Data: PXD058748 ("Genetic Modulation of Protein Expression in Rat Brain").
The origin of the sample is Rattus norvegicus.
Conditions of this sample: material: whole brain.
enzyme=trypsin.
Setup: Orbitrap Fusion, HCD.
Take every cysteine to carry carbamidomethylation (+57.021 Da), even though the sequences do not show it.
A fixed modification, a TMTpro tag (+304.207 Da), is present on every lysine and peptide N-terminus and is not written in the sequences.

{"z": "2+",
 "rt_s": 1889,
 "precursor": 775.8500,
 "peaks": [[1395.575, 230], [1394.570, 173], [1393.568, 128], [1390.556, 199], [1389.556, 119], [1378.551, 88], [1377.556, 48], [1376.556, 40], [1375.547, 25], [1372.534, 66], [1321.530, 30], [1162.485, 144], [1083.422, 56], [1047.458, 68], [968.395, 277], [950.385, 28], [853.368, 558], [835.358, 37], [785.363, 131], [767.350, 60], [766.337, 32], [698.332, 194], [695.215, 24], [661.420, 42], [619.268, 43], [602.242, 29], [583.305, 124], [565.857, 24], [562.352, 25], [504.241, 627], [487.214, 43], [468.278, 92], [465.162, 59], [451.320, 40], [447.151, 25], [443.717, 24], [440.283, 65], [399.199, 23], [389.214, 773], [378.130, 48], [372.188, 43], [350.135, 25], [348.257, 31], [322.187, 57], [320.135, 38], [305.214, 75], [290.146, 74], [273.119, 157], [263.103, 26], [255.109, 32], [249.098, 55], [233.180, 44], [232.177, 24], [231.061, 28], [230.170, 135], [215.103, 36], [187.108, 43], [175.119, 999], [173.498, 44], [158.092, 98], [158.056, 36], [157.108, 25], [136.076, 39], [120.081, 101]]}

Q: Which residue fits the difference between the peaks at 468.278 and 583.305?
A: The two peaks differ by 115.027; this matches aspartate (D), residue mass 115.027.

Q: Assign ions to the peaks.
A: imm(F) = 120.08, imm(Y) = 136.08, y1-H2O = 157.11, y1-NH3 = 158.09, y1 = 175.12, internal DV-CO = 187.11, internal DV = 215.10, internal DD = 231.06, internal FD = 263.10, y2-NH3 = 273.12, y2 = 290.15, whole tag = 305.21, internal DSF = 350.14, y3-NH3 = 372.19, internal FDD = 378.13, y3 = 389.21, a1 = 440.28, internal DDSF = 465.16, b1 = 468.28, y4-NH3 = 487.21, y4 = 504.24, b2 = 583.31, y5-NH3 = 602.24, y5 = 619.27, b3 = 698.33, y6 = 766.34, b4 = 785.36, y7-H2O = 835.36, y7 = 853.37, y8-H2O = 950.39, y8 = 968.40, b6 = 1047.46, y9 = 1083.42, b7 = 1162.49

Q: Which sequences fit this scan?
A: YDDSFDDVDR
Match confidence: 99%
Could also be: n/a

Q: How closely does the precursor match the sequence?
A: By calculation the m/z is 775.8501, which means an error of -0.2 ppm.

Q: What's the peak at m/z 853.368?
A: m/z 853.368 represents y7, namely the last 7 residues (SFDDVDR), charge 1+.